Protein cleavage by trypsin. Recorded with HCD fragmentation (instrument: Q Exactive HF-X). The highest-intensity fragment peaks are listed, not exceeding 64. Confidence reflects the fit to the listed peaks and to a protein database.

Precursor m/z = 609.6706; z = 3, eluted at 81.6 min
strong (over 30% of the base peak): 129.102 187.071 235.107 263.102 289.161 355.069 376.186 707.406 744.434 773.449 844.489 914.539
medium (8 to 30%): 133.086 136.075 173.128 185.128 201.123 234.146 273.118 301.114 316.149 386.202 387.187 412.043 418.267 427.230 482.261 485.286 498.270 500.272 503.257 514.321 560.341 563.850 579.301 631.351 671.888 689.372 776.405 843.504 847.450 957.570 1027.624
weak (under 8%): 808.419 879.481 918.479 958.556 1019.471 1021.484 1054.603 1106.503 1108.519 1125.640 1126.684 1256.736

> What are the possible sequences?
* GGGELASEVLAVLKVDNR	confident

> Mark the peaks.
y2 at 289.161; y4 at 503.257; y5 at 631.351; y6 at 744.434; y7 at 843.504; y8 at 914.539; y9 at 1027.624; y9++ at 514.321; y10 at 1126.684; y10++ at 563.850; y12++ at 671.888; y13++ at 707.406; b4 at 301.114; a4 at 273.118; SEV internal at 316.149; ASEV internal at 387.187

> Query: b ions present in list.
b4.